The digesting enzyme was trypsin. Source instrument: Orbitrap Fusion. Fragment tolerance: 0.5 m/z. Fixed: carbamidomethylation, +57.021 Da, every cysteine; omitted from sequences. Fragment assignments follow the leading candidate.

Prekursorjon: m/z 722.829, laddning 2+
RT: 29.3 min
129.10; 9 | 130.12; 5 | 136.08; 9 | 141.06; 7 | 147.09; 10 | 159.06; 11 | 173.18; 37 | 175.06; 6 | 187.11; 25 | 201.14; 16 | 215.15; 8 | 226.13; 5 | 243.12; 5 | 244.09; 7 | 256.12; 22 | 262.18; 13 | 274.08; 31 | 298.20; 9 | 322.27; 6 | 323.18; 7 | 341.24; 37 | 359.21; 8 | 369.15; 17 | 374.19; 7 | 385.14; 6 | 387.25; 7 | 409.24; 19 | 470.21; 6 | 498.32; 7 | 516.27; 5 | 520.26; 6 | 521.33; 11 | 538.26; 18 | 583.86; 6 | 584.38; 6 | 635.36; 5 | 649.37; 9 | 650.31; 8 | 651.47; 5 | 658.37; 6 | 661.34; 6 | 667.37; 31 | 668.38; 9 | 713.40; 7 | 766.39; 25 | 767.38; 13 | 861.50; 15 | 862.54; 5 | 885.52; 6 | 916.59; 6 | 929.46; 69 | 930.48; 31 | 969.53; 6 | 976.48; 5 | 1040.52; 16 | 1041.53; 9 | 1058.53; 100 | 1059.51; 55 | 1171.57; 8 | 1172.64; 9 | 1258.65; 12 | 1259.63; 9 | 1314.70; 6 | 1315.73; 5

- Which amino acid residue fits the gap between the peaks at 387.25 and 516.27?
  For a gap of 129.02, the match is glutamate (E), with residue mass 129.04.

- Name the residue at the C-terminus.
  Lysine, symbol K.

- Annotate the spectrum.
  147.09 = y_1, 262.18 = y_2, 409.24 = y_3, 538.26 = y_4, 667.37 = y_5, 766.39 = y_6, 929.46 = y_7, 1058.53 = y_8, 1171.57 = y_9, 1258.65 = y_10, 187.11 = b_2, 274.08 = b_3, 387.25 = b_4, 516.27 = b_5, 129.10 = y_1-H2O, 244.09 = y_2-H2O, 520.26 = y_4-H2O, 649.37 = y_5-H2O, 1040.52 = y_8-H2O, 256.12 = b_3-H2O, 369.15 = b_4-H2O, 498.32 = b_5-H2O, 661.34 = b_6-H2O, 159.06 = a_2, 359.21 = a_4, 136.08 = imm(Y), 668.38 = y_5 13C, 767.38 = y_6 13C, 930.48 = y_7 13C, 1041.53 = y_8-H2O 13C, 1059.51 = y_8 13C, 1259.63 = y_10 13C

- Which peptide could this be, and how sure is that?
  {"ADSIEYVEEFDK": "firm"}

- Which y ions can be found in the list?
  y1, y2, y3, y4, y5, y6, y7, y8, y9 and y10.